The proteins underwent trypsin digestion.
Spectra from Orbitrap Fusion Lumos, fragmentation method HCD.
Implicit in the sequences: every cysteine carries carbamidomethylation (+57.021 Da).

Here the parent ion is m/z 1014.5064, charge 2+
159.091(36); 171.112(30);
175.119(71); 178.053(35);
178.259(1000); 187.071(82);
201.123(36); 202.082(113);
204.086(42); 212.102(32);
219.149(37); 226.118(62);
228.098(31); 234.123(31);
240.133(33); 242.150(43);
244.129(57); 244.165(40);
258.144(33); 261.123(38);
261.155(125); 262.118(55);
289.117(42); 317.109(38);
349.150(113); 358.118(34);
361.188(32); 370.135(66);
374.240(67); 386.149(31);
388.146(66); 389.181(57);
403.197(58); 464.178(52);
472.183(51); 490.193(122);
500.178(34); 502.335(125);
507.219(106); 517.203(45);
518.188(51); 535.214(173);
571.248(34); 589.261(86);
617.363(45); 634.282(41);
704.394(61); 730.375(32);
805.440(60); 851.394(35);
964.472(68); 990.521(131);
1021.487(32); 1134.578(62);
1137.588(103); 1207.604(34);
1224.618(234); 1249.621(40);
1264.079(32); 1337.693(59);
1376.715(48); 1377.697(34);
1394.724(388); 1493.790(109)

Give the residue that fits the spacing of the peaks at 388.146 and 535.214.
The distance between the peaks is 147.068, which fits the residue mass of phenylalanine (F), 147.068.

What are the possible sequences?
ADSNFVGLSFGQTSDKINK (prob. 99%)

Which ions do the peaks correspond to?
y2+ +NK at 261.155; y3+ +I at 374.240; y4+ +K at 502.335; y5+ +D at 617.363; y6+ +S at 704.394; y7+ +T at 805.440; y9+ +GQ at 990.521; y10+ +F at 1137.588; y11+ +S at 1224.618; y12+ +L at 1337.693; y13+ +G at 1394.724; y14+ +V at 1493.790; b2+ +AD at 187.071; b4+ +SN at 388.146; b5+ +F at 535.214; b6+ +V at 634.282; y2-NH3+ at 244.129; y11-NH3+ at 1207.604; y13-H2O+ at 1376.715; y13-NH3+ at 1377.697; b4-H2O+ at 370.135; b5-H2O+ at 517.203; b5-NH3+ at 518.188; a5+ at 507.219; GL internal at 171.112; LS internal at 201.123; SN internal at 202.082; NF-CO internal at 234.123; GLS-H2O internal at 240.133; GLS internal at 258.144; NF internal at 262.118; DSN internal at 317.109; SNF internal at 349.150; NFV internal at 361.188; DSNF internal at 464.178

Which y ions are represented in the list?
y2, y3, y4, y5, y6, y7, y9, y10, y11, y12, y13 and y14.